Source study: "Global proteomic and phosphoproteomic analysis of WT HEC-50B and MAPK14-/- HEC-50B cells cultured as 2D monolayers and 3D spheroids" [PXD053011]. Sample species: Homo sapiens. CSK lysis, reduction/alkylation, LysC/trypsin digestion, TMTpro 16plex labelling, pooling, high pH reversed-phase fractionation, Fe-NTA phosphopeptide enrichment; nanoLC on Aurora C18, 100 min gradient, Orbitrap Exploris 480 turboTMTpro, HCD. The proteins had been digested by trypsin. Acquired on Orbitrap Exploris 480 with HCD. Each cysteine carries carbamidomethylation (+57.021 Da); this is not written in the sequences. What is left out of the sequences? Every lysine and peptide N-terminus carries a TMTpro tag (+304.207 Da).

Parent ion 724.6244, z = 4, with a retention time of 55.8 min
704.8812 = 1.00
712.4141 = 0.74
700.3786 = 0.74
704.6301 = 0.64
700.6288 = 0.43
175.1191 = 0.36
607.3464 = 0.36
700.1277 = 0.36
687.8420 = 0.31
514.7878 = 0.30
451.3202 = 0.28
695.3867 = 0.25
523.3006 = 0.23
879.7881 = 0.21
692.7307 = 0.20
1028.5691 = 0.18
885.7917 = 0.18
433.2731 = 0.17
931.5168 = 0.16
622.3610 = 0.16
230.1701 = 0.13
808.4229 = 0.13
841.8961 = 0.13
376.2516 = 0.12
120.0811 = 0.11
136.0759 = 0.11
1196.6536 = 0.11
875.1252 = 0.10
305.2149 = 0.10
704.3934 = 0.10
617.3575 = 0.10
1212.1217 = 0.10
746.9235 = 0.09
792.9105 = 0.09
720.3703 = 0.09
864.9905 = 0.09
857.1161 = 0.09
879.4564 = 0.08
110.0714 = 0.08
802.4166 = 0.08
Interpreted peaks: imm F = 120.0811; imm Y = 136.0759; y1+ = 175.1191; cleaved tag = 305.2149; b1+ = 376.2516; b2+ = 433.2731; y8-NH3++ = 514.7878; y8++ = 523.3006; y10++ = 607.3464; b4+ = 617.3575; b11-H3PO4++ = 687.8420; y5+ = 695.3867; prec-H3PO4++++ = 700.1277; prec-H3PO4++++ isotope = 700.3786; prec-H3PO4++++ 2nd isotope = 700.6288; b5+ = 704.3934; y12++ = 712.4141; prec-NH3++++ = 720.3703; y13-H3PO4++ = 746.9235; b13-H3PO4++ = 792.9105; b13++ = 841.8961; y7-NH3+ = 931.5168; y8-NH3+ = 1028.5691; y10-NH3+ = 1196.6536
Top hit: AGPSSCTSPRS[Phospho]PLPAPPRPFLYR, 0.85
Elemental formula: C120[13C]7H201N34[15N]2O37PS
Mass error: +3.4 ppm
Bond coverage: 9 of 22
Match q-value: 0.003
Precursor neutral mass: 2894.468 Da
Specificity: one end was not made by the enzyme